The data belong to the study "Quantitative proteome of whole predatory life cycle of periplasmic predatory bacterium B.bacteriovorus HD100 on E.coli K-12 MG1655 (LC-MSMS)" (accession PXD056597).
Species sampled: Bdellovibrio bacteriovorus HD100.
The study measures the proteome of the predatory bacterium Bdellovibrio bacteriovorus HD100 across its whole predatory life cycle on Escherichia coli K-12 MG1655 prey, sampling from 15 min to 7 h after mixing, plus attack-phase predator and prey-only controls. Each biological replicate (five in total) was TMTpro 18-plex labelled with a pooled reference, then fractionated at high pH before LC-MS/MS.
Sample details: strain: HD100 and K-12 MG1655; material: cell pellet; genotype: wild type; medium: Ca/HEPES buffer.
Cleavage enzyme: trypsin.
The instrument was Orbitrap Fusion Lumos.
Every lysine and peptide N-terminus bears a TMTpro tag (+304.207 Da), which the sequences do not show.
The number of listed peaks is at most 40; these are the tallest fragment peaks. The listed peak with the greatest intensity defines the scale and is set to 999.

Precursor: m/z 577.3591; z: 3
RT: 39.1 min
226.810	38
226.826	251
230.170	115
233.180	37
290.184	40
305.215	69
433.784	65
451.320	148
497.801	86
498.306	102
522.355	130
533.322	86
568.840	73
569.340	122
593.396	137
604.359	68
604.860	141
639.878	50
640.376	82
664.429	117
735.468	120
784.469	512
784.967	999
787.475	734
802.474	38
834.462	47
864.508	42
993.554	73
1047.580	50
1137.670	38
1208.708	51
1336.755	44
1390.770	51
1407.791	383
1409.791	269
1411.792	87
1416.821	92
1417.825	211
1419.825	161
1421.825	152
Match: KEEAAAAK - 99%
Modified residues: only the fixed ones; Molecular formula: C58[13C]21H135N13[15N]6O22; Precursor error: -0.1 ppm; Bonds covered: 7 of 7; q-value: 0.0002; Source protein: Uncharacterized protein (Bd1796, Q6MM48); Observed mass: 1729.055 Da
Peak labels:
mz,ion
305.215,cleaved tag
433.784,b2^2
451.320,y1
498.306,b3^2
522.355,y2
569.340,b5^2
593.396,y3
604.860,b6^2
640.376,b7^2
664.429,y4
735.468,y5
864.508,y6
993.554,y7
1137.670,b5
1208.708,b6